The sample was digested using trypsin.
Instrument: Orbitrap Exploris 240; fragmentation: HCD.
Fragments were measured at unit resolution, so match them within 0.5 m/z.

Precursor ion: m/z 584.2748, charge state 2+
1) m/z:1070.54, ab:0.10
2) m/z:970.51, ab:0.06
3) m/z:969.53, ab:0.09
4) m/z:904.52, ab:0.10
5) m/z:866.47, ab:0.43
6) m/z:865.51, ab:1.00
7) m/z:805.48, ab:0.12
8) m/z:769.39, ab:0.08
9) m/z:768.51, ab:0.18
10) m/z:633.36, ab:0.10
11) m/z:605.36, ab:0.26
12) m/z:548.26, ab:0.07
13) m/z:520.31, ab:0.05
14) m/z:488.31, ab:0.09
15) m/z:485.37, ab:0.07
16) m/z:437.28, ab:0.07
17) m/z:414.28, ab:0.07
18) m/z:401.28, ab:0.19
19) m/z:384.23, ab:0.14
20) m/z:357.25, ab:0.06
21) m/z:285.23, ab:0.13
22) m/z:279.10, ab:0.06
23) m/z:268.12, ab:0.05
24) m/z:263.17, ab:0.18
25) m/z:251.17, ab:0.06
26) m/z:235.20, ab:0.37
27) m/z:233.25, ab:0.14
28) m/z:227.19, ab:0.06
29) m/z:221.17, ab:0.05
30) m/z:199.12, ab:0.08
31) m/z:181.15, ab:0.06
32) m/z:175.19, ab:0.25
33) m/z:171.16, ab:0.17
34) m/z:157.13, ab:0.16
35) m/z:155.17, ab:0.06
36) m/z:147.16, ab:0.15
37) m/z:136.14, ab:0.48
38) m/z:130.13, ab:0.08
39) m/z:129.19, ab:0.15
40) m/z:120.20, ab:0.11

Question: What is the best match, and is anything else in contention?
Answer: SSQPYGFPER
Probability: 0.99

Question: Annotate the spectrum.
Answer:
- 120.20: imm(F)
- 136.14: imm(Y)
- 147.16: a2
- 157.13: b2-H2O
- 175.19: b2 or y1
- 285.23: b3-H2O
- 384.23: y3-NH3
- 401.28: y3
- 488.31: y8-H2O^2
- 548.26: y4
- 605.36: y5
- 768.51: y6
- 769.39: y6+i
- 865.51: y7
- 866.47: y7+i

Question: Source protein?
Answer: Hexamerin 70b (Hex70b, Q6J4Q1), residues 592 to 601.

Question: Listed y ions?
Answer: y3, y4, y5, y6 and y7.

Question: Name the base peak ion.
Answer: m/z 865.51, ion y7, the last 7 residues (PYGFPER), charge 1+.

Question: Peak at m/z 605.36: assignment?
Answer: The ion y5 gives the peak at m/z 605.36; it corresponds to the last 5 residues (GFPER), charge 1+.